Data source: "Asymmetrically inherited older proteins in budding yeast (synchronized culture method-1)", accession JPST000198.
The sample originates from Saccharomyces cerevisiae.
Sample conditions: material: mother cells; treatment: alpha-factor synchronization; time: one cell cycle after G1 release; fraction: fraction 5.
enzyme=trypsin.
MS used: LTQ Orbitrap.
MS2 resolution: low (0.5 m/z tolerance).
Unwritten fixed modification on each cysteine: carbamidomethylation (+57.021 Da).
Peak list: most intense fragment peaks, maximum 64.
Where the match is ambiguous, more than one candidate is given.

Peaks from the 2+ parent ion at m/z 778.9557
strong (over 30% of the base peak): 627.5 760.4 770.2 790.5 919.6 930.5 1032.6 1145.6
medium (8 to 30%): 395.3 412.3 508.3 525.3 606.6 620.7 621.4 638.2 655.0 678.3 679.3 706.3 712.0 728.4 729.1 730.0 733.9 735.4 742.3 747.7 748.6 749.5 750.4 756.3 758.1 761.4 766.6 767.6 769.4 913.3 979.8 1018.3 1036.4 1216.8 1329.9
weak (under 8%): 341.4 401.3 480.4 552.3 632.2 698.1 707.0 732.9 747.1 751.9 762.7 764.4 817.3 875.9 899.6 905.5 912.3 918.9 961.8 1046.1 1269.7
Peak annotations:
  1032.6 y8
  919.6 y7
  627.5 y5
  770.2 precursor-H2O^2
  790.5 y6
  1145.6 y9
  930.5 b8
  767.6 b7
  750.4 b7-NH3
  508.3 b5-NH3
  1329.9 y11
  395.3 b4-NH3
  525.3 b5
  1216.8 y10
  621.4 b6-NH3
  412.3 b4
  1269.7 b11
  401.3 y3
  341.4 b3
Matches: {"QVLAILEYPEILR": "confident"}
Modifications: none | Chemical formula: C73H121N17O20 | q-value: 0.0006 | Organism: Saccharomyces cerevisiae | Observed mass: 1555.897 Da | Stretches of unproven order: Q1-V2, P9-E10, L12-R13